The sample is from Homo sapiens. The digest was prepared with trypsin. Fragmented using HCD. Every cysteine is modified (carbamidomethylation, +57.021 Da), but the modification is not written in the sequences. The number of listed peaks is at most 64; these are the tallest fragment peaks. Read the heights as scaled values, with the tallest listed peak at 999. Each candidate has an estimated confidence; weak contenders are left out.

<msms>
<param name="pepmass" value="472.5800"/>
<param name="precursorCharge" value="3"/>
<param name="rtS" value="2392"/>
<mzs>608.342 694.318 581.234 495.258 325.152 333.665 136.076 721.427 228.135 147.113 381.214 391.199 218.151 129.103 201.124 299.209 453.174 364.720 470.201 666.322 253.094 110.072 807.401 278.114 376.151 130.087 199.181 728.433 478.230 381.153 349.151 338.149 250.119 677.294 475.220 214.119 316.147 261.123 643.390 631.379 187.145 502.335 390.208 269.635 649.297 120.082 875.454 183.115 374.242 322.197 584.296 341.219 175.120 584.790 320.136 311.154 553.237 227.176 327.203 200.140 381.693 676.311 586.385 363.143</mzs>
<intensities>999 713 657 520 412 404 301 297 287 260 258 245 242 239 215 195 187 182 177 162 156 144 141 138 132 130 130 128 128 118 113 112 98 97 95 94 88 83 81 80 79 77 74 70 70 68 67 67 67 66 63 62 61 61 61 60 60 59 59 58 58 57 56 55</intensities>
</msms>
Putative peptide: AEHDQLLLNYAK at M+1 [0.90]
Theoretical neutral mass: 1413.7252 Da
Explained intensity: 69%
Order not fixed by the main ion series: A1-H3
Interpreted peaks: 608.342 (y5) | 694.318 (b6) | 581.234 (b5) | 495.258 (y4) | 136.076 (immonium Y) | 721.427 (y6) | 228.135 (internal-LN) | 147.113 (y1) | 381.214 (y3) | 391.199 (internal-LNY) | 218.151 (y2) | 129.103 (y1-H2O) | 201.124 (y2-NH3) | 453.174 (b4) | 666.322 (a6) | 253.094 (internal-HD) | 110.072 (immonium H) | 807.401 (b7) | 278.114 (internal-NY) | 130.087 (y1-NH3) | 199.181 (internal-LL-CO) | 478.230 (y4-NH3) | 381.153 (internal-HDQ) | 349.151 (internal-NYA) | 338.149 (b3) | 250.119 (internal-NY-CO) | 677.294 (b6-NH3) | 341.219 (internal-LLN) | 320.136 (b3-H2O) | 553.237 (a5) | 227.176 (internal-LL) | 200.140 (y2-H2O) | 676.311 (b6-H2O)